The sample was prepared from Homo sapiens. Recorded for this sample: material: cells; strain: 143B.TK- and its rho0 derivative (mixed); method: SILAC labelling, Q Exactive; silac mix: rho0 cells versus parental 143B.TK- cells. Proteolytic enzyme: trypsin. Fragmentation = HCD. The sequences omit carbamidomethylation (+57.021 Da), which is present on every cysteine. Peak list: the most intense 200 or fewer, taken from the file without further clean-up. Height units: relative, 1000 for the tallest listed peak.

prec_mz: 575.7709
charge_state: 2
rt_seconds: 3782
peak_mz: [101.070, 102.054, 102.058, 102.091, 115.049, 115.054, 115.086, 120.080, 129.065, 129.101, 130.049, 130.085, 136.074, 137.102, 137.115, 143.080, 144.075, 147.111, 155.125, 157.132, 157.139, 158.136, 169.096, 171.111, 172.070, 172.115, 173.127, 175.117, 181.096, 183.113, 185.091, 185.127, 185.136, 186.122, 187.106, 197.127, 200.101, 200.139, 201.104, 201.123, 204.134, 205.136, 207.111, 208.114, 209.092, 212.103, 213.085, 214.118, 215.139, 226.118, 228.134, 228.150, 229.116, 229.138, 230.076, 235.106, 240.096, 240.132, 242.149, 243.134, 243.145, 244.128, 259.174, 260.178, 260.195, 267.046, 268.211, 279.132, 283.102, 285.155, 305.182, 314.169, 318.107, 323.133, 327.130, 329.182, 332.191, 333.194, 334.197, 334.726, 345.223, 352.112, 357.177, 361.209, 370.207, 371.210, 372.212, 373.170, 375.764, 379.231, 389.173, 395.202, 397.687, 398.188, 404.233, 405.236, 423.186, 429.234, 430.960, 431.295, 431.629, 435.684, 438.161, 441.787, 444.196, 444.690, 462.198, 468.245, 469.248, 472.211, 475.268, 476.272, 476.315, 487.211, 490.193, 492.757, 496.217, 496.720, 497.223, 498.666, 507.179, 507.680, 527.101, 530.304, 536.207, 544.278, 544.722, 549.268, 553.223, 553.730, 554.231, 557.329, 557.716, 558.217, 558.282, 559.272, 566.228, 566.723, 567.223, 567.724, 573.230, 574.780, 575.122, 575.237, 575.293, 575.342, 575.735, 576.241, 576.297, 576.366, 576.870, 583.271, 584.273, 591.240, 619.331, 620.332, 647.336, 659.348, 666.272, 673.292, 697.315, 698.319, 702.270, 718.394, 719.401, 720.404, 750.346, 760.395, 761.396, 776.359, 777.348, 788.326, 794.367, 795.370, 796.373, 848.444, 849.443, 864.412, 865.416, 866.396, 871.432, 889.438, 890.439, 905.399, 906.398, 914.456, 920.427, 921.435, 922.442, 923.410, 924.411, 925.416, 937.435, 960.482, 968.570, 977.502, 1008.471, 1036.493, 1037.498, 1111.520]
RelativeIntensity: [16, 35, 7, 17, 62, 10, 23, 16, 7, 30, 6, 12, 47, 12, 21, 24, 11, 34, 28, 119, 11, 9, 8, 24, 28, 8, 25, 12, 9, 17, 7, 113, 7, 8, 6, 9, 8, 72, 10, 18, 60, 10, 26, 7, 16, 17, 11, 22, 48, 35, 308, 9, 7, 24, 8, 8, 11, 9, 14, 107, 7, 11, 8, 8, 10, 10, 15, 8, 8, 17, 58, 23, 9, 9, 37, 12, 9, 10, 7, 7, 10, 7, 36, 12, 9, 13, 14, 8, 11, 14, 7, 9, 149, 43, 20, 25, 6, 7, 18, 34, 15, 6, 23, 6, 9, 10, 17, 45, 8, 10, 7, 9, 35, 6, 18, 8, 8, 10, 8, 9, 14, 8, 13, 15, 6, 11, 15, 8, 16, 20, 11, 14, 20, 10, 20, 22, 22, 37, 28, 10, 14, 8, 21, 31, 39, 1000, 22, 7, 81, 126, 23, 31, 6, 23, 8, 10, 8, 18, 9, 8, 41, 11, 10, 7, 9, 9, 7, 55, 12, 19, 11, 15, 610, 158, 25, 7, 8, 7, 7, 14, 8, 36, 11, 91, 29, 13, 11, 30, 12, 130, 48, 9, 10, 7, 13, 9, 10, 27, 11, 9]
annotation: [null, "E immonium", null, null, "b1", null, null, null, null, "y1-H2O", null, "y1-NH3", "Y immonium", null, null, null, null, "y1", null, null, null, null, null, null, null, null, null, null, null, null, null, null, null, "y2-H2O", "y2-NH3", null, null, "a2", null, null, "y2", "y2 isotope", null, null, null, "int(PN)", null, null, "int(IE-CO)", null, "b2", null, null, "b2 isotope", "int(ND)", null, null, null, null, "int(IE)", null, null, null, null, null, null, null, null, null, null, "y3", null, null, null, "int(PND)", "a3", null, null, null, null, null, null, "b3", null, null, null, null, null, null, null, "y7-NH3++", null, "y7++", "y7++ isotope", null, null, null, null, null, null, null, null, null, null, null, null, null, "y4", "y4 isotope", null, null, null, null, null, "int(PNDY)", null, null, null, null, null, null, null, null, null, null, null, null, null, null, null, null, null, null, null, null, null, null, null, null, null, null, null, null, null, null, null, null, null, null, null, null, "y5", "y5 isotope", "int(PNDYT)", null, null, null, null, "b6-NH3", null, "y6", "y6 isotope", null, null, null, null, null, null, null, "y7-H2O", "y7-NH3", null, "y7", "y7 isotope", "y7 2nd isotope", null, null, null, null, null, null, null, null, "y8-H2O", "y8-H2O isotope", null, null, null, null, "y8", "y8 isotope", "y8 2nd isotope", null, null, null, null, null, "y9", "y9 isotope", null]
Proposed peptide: [Carbamyl]-AIEPNDYTGK - very high, 99%
PTMs: carbamylation on the N-terminus
Monoisotopic mass: 1149.5302 Da
Precursor mass error: -2.6 ppm
Intensity explained: 43%
Protein: Gamma-glutamylcyclotransferase (GGCT, O75223)
Location: 162-171
Protein's organism: Homo sapiens
Measured neutral mass: 1149.527 Da
Residues the ladder does not order: none